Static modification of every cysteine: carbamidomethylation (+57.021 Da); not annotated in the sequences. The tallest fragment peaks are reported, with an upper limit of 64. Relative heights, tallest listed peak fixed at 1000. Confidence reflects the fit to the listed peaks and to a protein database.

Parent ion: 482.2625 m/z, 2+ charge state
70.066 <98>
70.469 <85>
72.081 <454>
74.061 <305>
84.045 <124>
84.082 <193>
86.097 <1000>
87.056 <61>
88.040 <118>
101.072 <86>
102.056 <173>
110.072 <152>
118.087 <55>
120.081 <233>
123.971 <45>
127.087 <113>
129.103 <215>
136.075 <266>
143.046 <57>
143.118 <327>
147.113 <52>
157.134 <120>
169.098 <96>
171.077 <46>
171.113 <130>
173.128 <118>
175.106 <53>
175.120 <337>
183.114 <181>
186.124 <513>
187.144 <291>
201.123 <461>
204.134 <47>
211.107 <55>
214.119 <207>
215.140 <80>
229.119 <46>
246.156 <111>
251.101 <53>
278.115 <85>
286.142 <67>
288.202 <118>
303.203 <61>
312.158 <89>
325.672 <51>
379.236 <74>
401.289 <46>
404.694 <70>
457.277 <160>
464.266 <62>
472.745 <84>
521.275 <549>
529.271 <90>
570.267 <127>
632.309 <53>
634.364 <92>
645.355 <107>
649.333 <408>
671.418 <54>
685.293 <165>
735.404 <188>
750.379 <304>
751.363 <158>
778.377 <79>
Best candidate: EVTIAM(ox)VGK (firm)
Modifications: oxidation on M6
Molecular formula: C41H74N10O14S
Monoisotopic mass: 962.5107 Da
Precursor mass error: -0.2 ppm
Matched intensity: 46%
Backbone bonds with an ion: 6 of 8
Source protein: CTP synthase (pyrG, Q9HXZ4)
Location: 288-296
Organism: Pseudomonas aeruginosa
Peak assignments:
* 147.113 = y1
* 204.134 = y2
* 303.203 = y3
* 521.275 = y5
* 634.364 = y6
* 735.404 = y7
* 229.119 = b2
* 129.103 = y1-H2O
* 186.124 = y2-H2O
* 457.277 = y5-CH4SO
* 211.107 = b2-H2O
* 312.158 = b3-H2O
* 102.056 = a1
* 201.123 = a2
* 72.081 = V immonium
* 74.061 = T immonium
* 84.045 = E-H2O immonium
* 84.082 = K-NH3 immonium
* 86.097 = L/I immonium

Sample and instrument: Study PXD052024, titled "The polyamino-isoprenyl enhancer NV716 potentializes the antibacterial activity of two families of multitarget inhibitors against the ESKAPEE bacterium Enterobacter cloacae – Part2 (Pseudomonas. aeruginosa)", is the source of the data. The sample was prepared from Pseudomonas aeruginosa BWHPSA046. Experimental condition: strain: PAO1; material: total cell lysate; extract: streptavidin enrichment of desthiobiotin-clicked proteins. Peptides were produced with trypsin as the protease. Measurements were performed with Q Exactive Plus as the instrument. Peaks come from MaxQuant's processed lists, in which most multiply charged fragments are given as 1+.